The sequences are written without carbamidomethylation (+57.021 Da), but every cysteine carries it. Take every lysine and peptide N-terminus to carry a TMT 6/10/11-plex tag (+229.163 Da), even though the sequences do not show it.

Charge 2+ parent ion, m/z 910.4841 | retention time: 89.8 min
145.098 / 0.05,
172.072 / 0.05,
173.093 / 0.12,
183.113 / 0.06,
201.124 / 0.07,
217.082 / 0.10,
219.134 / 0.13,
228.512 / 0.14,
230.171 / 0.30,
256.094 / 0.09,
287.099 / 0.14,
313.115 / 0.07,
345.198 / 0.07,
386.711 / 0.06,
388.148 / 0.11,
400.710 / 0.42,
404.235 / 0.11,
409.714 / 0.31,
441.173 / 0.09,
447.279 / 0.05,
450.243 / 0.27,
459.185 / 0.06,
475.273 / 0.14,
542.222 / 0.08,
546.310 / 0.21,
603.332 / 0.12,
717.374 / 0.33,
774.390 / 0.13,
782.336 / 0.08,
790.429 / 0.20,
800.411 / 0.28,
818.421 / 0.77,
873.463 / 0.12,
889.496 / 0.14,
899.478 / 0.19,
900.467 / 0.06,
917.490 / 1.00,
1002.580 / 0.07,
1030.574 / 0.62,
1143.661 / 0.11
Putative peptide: SSAAGNTVIIGGGDTATV, firm
Modified residues: only the fixed ones; Monoisotopic mass: 1818.9526 Da; Bonds covered: 10 of 17; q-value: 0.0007; Protein match: Phosphoglycerate kinase (PGK1, P00560); Protein's organism: Saccharomyces cerevisiae; Peptide ends: one end was not made by the enzyme; Order not fixed by the main ion series: S1-S2, G11-A16, T17-V18
Fragment matches:
145.098 / 0.05 = internal TA-CO,
172.072 / 0.05 = internal GN,
173.093 / 0.12 = internal TA,
183.113 / 0.06 = ?,
201.124 / 0.07 = y2-H2O,
217.082 / 0.10 = internal DT,
219.134 / 0.13 = y2,
228.512 / 0.14 = ?,
230.171 / 0.30 = intact tag,
256.094 / 0.09 = ?,
287.099 / 0.14 = internal GGGD,
313.115 / 0.07 = ?,
345.198 / 0.07 = ?,
386.711 / 0.06 = ?,
388.148 / 0.11 = ?,
400.710 / 0.42 = ?,
404.235 / 0.11 = b2,
409.714 / 0.31 = ?,
441.173 / 0.09 = ?,
447.279 / 0.05 = a3,
450.243 / 0.27 = ?,
459.185 / 0.06 = ?,
475.273 / 0.14 = b3,
542.222 / 0.08 = ?,
546.310 / 0.21 = b4,
603.332 / 0.12 = b5,
717.374 / 0.33 = b6,
774.390 / 0.13 = ?,
782.336 / 0.08 = ?,
790.429 / 0.20 = a7,
800.411 / 0.28 = b7-H2O,
818.421 / 0.77 = b7,
873.463 / 0.12 = ?,
889.496 / 0.14 = a8,
899.478 / 0.19 = b8-H2O,
900.467 / 0.06 = b8-NH3,
917.490 / 1.00 = b8,
1002.580 / 0.07 = a9,
1030.574 / 0.62 = b9,
1143.661 / 0.11 = b10

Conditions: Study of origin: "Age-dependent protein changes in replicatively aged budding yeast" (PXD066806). Sample organism: Saccharomyces cerevisiae. Sample details: strain: BY4743 (diploid); material: isolated nuclei. Proteins were digested with trypsin. The instrument was Q Exactive.